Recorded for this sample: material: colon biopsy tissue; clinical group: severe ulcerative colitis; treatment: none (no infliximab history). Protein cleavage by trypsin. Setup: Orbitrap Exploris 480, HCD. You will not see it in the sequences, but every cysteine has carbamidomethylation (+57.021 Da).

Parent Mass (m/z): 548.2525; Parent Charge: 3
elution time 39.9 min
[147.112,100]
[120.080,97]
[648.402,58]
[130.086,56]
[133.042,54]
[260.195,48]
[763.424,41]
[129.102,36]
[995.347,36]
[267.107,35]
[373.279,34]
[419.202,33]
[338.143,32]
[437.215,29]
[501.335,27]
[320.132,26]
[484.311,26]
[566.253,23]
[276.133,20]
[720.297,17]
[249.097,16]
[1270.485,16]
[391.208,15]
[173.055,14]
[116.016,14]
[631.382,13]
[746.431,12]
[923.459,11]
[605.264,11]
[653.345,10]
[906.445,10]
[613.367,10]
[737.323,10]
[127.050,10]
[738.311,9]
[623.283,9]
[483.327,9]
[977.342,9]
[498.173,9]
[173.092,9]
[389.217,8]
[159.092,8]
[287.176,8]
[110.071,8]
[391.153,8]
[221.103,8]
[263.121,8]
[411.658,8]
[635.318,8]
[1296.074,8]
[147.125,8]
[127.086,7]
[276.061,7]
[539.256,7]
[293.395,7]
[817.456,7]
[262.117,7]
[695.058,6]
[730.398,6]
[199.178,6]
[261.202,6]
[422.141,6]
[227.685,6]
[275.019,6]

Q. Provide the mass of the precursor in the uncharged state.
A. 1641.736 Da, found by subtracting 1.00728 from the m/z and multiplying the difference by 3.

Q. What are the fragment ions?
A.
- y1, 147.112
- y2, 260.195
- y3, 373.279
- y4, 501.335
- y5, 648.402
- y6, 763.424
- y7, 923.459
- y9²⁺, 539.256
- b2, 267.107
- b3, 338.143
- b4, 437.215
- b5, 566.253
- b6, 623.283
- b7, 720.297
- b9, 995.347
- b9²⁺, 498.173
- b11, 1270.485
- y1-H2O, 129.102
- y1-NH3, 130.086
- y4-H2O, 483.327
- y4-NH3, 484.311
- y5-NH3, 631.382
- y7-NH3, 906.445
- b2-H2O, 249.097
- b3-H2O, 320.132
- b4-H2O, 419.202
- b6-H2O, 605.264
- b9-H2O, 977.342
- internal-CD, 276.061
- internal-FQ, 276.133
- internal-FQL, 389.217
- immonium H, 110.071
- immonium F, 120.080
- immonium C(cam), 133.042

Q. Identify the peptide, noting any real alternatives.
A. EHAVEGD[Dehydrated]CDFQLLK
Probability correct: 85%